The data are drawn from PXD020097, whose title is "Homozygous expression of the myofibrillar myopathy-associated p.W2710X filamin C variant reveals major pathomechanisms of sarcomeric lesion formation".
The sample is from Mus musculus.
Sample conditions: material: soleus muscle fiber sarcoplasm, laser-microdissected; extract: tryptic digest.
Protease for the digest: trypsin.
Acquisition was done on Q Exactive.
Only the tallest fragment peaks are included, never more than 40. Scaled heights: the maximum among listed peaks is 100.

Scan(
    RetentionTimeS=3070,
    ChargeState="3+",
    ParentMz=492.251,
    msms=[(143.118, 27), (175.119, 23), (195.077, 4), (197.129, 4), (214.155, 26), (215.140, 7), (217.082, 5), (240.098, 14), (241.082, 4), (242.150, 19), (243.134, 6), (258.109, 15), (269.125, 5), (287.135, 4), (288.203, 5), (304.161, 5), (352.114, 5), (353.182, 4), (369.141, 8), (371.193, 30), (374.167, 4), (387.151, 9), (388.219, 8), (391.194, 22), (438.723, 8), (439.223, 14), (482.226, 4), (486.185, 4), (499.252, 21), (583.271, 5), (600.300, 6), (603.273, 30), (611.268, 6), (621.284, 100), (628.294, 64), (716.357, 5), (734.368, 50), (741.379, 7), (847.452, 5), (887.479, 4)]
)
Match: [+57.0215]-LAEQELIETSER [leaning]
Marked peaks:
143.118  a1
175.119  y1
214.155  a2
215.140  int EL-28
217.082  int SE
240.098  int EQ-18
242.150  b2
243.134  int EL
258.109  int EQ
287.135  y2-17
304.161  y2
353.182  b3-18
369.141  int EQE-18
371.193  b3
374.167  y3-17
387.151  int EQE
391.194  y3
482.226  b4-17
499.252  b4
600.300  a5
603.273  y5-18
611.268  b5-17
621.284  y5
628.294  b5
716.357  y6-18
734.368  y6
741.379  b6
847.452  y7